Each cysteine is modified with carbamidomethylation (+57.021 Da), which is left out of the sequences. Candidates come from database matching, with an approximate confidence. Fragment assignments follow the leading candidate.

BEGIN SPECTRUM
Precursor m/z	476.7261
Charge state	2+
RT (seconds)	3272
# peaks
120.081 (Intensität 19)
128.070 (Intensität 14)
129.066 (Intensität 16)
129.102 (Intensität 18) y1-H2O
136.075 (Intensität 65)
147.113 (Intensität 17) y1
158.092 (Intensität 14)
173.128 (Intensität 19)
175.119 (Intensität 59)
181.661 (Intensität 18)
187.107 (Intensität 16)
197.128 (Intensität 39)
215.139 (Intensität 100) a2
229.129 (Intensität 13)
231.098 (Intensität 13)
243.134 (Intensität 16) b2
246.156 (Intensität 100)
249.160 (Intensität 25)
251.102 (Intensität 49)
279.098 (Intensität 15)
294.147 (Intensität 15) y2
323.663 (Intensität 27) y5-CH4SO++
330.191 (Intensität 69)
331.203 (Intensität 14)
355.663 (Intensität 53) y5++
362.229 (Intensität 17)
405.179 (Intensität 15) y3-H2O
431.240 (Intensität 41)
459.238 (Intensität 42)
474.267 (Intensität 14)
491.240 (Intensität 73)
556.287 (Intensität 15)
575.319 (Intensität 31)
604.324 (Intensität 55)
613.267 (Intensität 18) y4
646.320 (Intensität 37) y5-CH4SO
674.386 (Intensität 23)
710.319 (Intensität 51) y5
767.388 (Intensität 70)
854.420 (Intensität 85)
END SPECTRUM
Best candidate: EIPW[Trp->Kynurenin]EM[Oxidation]K 0.90
Molecular formula: C42H65N9O14S; Cleavages seen: 4 of 6; Protein: Acetoacetate decarboxylase (Rv3519, O53564); Location: 178-184; Species: Mycobacterium tuberculosis; Precursor neutral mass: 951.438 Da; Stretches of unproven order: E1-I2, W4-E5

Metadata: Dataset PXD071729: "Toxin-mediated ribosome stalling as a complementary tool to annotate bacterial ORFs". Derived from Mycobacterium tuberculosis H37Rv. Digestion: trypsin. Spectrometer: Orbitrap Eclipse.